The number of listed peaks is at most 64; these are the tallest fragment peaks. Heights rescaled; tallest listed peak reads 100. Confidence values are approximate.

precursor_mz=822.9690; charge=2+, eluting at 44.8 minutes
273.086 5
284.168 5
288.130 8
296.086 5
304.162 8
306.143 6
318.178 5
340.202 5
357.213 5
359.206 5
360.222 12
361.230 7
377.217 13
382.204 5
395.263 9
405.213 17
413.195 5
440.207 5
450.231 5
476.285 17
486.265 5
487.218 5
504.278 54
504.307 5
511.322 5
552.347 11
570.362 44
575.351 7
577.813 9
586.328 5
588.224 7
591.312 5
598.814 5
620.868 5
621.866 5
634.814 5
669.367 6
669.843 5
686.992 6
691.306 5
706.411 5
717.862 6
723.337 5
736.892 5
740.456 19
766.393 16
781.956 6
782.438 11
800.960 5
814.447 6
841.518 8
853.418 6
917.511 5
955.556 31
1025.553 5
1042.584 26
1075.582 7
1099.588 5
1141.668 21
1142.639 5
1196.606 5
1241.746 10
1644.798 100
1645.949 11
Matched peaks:
360.222 y(4)
570.362 y(6)
740.456 y(8)
841.518 y(9)
955.556 y(10)
1042.584 y(11)
1141.668 y(12)
620.868 y(13)²⁺
306.143 b(3)
405.213 b(4)
504.278 b(5)
1075.582 b(11)
1025.553 y(11)-NH3
288.130 b(3)-H2O
486.265 b(5)-H2O
377.217 a(4)
476.285 a(5)
814.447 precursor-NH3²⁺
357.213 internal SAVV
Candidates, best first:
#1 FSAVVVSNTGLPIGVGK - 99%
Modified residues: none | Formula: C75H125N19O22 | Monoisotopic mass: 1643.9247 Da | Error: -0.7 ppm | Share of listed intensity explained: 45% | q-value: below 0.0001 | Protein: Haloalkane dehalogenase (dhmA, B8H3S9) | Residues: 140-156

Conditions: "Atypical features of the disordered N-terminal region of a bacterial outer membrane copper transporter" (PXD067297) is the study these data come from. The sample was obtained from Caulobacter vibrioides NA1000. The sample: strain: NA1000; medium: PYE. Cleaved with trypsin. The instrument used was timsTOF Pro.